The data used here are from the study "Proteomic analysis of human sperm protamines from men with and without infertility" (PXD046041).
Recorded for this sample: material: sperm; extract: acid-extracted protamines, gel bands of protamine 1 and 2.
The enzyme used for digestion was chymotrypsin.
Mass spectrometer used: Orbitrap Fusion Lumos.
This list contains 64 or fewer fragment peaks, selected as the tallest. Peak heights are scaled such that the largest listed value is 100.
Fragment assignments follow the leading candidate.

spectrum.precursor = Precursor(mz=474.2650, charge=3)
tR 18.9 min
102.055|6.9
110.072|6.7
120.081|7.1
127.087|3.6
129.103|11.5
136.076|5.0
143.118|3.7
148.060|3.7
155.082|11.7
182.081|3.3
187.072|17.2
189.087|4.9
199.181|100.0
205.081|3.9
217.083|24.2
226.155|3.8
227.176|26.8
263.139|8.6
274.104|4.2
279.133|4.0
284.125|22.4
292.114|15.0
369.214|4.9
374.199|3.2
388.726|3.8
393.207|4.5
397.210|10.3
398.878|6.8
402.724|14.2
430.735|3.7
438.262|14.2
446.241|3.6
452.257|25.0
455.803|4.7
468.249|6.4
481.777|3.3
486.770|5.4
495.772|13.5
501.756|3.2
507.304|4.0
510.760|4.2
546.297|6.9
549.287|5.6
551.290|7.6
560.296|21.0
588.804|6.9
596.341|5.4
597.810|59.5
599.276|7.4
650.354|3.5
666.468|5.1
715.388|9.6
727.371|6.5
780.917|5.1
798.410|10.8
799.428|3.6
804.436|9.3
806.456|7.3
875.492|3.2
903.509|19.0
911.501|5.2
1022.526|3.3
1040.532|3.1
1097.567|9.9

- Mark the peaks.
  - immonium E, 102.055
- immonium H, 110.072
- PG-CO internal, 127.087
- PG internal, 155.082
- y2-H2O, 187.072
- SE-CO internal, 189.087
- a2, 199.181
- y2, 205.081
- SE internal, 217.083
- b2, 227.176
- y3-H2O, 274.104
- PGE internal, 284.125
- y3, 292.114
- LPGE internal, 397.210
- y12^3, 398.878
- PGELA internal, 468.249
- y11^2, 549.287
- y12-H2O^2, 588.804
- PGELAK internal, 596.341
- y12^2, 597.810
- y6, 599.276
- y7, 727.371
- y8, 798.410
- y9, 911.501
- y10-H2O, 1022.526
- y10, 1040.532
- y11, 1097.567

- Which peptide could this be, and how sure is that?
  LLPGELAKHAVSEG - secure